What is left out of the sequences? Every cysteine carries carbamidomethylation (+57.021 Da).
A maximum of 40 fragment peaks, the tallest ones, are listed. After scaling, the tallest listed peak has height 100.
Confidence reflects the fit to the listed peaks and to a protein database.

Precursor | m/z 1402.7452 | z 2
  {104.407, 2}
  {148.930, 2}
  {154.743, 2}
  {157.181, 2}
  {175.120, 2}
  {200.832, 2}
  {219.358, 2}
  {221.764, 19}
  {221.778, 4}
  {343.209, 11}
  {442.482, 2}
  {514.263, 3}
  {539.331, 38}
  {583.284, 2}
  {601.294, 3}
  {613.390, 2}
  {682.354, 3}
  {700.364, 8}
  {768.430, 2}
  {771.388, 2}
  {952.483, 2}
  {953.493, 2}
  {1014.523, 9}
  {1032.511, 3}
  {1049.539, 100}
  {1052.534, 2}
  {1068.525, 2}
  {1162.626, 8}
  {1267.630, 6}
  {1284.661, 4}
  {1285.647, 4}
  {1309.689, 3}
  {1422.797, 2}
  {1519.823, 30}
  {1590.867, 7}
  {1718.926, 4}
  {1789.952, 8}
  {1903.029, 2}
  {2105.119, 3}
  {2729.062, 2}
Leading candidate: NSLQSAVSNIAQAPLFIPPNSDPVPAR as its M+1 isotope - 0.90
Mods: none
Molecular formula: C124H199N35O39
Share of listed intensity explained: 82%
Cleavages seen: 14 of 26
From protein: Calcium-activated chloride channel regulator 2 (CLCA2, Q9UQC9)
Location: 872-898
Measured neutral mass: 2803.476 Da (M+1 peak)
Order not fixed by the main ion series: N1-A6, S8-N9, P14-L15, P19-D22, P23-V24, P25-A26
Labelled peaks:
1049.54	y10
539.33	y5
1519.82	y14
343.21	y3
1014.52	b10
1162.63	y11
1789.95	y17
700.36	b7
1590.87	y15
1267.63	b13-NH3
1718.93	y16
1284.66	b13
1032.51	y10-NH3
1309.69	y12
682.35	b7-H2O
601.29	b6
583.28	b6-H2O
175.12	y1
953.49	y9 isotope
952.48	y9
1068.53	b11-NH3
1903.03	y18

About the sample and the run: Organism: Homo sapiens. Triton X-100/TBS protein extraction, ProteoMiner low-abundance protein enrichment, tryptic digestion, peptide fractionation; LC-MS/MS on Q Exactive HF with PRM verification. Sample conditions: material: bladder tissue; method: LC-MS/MS, Q Exactive HF. Protease used: trypsin. The data were collected using HCD fragmentation.